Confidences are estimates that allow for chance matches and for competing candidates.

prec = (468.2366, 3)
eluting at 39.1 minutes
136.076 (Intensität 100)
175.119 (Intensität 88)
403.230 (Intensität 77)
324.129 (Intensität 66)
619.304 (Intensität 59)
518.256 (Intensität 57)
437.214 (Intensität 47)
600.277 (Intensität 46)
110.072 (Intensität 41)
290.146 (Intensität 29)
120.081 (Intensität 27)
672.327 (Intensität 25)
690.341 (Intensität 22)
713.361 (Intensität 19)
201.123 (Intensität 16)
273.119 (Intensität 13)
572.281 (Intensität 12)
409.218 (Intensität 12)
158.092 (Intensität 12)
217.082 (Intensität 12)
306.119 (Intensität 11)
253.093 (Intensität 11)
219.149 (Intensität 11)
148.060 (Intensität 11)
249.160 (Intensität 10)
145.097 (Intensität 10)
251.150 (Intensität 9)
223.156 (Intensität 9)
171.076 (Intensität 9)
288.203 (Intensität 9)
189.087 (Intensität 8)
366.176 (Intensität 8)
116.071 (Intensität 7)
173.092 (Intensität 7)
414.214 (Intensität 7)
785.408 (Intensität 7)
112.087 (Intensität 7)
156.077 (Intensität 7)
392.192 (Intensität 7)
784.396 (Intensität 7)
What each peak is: 175.119 (y1) | 290.146 (y2) | 403.230 (y3) | 518.256 (y4) | 619.304 (y5) | 690.341 (y6) | 324.129 (b3) | 437.214 (b4) | 600.277 (b5) | 713.361 (b6) | 784.396 (b7) | 158.092 (y1-NH3) | 273.119 (y2-NH3) | 672.327 (y6-H2O) | 785.408 (y7-H2O) | 306.119 (b3-H2O) | 409.218 (a4) | 572.281 (a5) | 145.097 (int AT-CO) | 173.092 (int AT) | 189.087 (int TD-CO) | 217.082 (int TD) | 223.156 (int HI-CO) | 251.150 (int HI) | 253.093 (int DH) | 366.176 (int DHI) | 414.214 (int HIY) | 110.072 (imm(H)) | 112.087 (imm(R-NH3)) | 136.076 (imm(Y))
First choice: ADHIYLATDLDR [0.99]
Modifications: none
Calculated monoisotopic mass: 1401.6888 Da
Mass error: -0.6 ppm
Share of listed intensity explained: 88%
Bond coverage: 9 of 11
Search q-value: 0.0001
Source protein: DNA topoisomerase 1 (topA, P06612)
Residues whose order the peaks leave open: A1-H3

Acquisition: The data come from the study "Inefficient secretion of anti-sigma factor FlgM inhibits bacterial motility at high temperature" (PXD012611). Species sampled: Escherichia coli. Sample details: run type: fraction series; material: cells; pool: peptides of all growth temperatures (37°C and 42°C); extract: high pH reversed-phase peptide fraction. The digest was prepared with trypsin. Recorded on Q Exactive.